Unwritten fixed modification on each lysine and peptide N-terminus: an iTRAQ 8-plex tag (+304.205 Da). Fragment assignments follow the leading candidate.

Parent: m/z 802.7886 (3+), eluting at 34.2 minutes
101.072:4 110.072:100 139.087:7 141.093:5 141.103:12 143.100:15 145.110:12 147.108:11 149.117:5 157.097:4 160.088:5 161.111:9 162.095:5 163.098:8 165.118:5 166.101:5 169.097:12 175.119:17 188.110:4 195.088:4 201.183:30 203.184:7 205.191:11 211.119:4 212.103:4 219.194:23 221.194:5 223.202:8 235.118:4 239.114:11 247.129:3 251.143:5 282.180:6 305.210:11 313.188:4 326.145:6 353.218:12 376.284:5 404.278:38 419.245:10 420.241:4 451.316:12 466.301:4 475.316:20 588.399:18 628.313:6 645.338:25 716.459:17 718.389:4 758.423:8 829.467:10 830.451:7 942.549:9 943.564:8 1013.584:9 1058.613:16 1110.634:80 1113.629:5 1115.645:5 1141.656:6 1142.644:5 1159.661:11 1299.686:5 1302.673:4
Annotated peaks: 175.12 [y1]; 419.25 [y3]; 645.34 [y5]; 758.42 [y6]; 829.47 [y7]; 942.55 [y8]; 1013.58 [y9]; 1110.63 [y10]; 404.28 [b1]; 475.32 [b2]; 588.40 [b3]; 716.46 [b4]; 1058.61 [b7]; 1159.66 [b8]; 628.31 [y5-NH3]; 1141.66 [b8-H2O]; 1142.64 [b8-NH3]; 376.28 [a1]; 141.10 [internal-PA-CO]; 169.10 [internal-PA]; 211.12 [internal-TH-CO]; 235.12 [internal-HP]; 239.11 [internal-TH]; 282.18 [internal-PAL]; 313.19 [internal-AIQ]; 353.22 [internal-PALA]; 466.30 [internal-PALAI]; 101.07 [Q immonium]; 110.07 [H immonium]; 305.21 [cleaved tag]
Possible peptides:
1) VAIQLNDTHPALAIPELMR	99%
Molecular formula: C100[13C]7H180N29[15N]O30S
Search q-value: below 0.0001
Organism: Acanthochromis polyacanthus
Neutral mass: 2405.344 Da
Residues the ladder does not order: L5-D7, P15-E16, L17-M18

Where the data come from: The sample was taken from Acanthochromis polyacanthus. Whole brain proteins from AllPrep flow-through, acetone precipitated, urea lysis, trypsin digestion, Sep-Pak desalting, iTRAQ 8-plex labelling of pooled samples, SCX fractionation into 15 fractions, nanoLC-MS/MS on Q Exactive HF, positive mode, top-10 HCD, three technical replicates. Conditions of this sample: material: whole brain; time: juvenile, 5 weeks old; extract: protein, tryptic peptides, SCX fractionated; mixed channels: control and elevated CO2 (short-term, long-term, inter-generational) for sensitive and tolerant parental phenotypes. enzyme=trypsin. The instrument was Q Exactive HF.